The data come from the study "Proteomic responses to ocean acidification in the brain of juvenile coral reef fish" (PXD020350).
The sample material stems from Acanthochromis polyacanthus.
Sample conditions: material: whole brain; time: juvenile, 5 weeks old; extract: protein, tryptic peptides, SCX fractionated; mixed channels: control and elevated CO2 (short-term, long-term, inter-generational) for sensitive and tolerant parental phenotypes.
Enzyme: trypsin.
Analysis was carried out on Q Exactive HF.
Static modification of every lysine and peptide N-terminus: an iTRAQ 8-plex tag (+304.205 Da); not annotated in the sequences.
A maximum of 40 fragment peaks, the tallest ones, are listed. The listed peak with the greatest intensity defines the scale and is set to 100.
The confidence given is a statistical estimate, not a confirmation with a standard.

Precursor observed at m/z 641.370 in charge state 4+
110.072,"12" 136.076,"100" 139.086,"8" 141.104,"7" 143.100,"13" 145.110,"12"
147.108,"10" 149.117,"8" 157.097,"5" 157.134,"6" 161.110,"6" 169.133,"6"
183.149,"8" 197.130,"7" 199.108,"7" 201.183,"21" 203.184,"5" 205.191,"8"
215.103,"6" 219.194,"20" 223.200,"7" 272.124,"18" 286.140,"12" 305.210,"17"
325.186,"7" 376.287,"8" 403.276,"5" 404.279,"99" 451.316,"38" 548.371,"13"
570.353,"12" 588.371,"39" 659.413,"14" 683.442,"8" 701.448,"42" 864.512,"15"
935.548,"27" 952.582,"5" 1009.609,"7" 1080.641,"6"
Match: VPSIYAIGDVVAGPM[+15.9949]LAHK
How sure: 0.90
Modifications: oxidation on M15; Calculated mass: 2561.4501 Da; Intensity explained: 67%; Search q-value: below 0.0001; Residues the ladder does not order: P2-I4, I7-L16, A17-H18
Peak labels: 451.316 = y1 | 659.413 = y3 | 404.279 = b1 | 701.448 = b4 | 864.512 = b5 | 935.548 = b6 | 952.582 = y6-CH4SO | 1009.609 = y7-CH4SO | 1080.641 = y8-CH4SO | 570.353 = b3-H2O | 683.442 = b4-H2O | 376.287 = a1 | 215.103 = int. DV | 272.124 = int. GDV | 286.140 = int. IGD | 325.186 = int. VAGP | 110.072 = immonium H | 136.076 = immonium Y | 305.210 = whole tag